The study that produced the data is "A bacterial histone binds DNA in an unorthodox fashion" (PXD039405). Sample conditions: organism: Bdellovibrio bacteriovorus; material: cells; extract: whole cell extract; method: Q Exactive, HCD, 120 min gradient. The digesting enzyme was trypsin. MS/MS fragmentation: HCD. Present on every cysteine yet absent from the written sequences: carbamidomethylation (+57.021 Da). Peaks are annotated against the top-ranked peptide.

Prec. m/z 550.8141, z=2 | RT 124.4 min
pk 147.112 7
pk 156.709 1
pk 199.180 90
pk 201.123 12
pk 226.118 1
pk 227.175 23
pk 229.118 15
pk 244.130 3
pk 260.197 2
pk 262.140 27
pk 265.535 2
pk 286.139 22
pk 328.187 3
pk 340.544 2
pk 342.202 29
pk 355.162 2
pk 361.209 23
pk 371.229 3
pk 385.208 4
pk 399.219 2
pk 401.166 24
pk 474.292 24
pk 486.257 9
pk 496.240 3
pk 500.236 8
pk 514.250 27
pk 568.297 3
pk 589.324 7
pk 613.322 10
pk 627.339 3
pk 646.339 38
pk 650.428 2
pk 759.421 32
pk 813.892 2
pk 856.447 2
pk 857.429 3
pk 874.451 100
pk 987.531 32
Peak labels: 147.112 (y1), 262.140 (y2), 361.209 (y3), 474.292 (y4), 589.324 (y5), 646.339 (y6), 759.421 (y7), 874.451 (y8), 987.531 (y9), 227.175 (b2), 342.202 (b3), 627.339 (b6), 244.130 (y2-18), 856.447 (y8-18), 857.429 (y8-17), 199.180 (a2), 201.123 (int(LD-28)), 229.118 (int(LD)), 286.139 (int(DLG)), 328.187 (int(DLV)), 385.208 (int(GDLV)), 401.166 (int(DLGD))
Candidates, best first:
  ILDLGDLVDK | more likely than not
  ILDIGDLVDK | less likely
These differ only by I and L, which have the same mass.
Observed mass: 1099.614 Da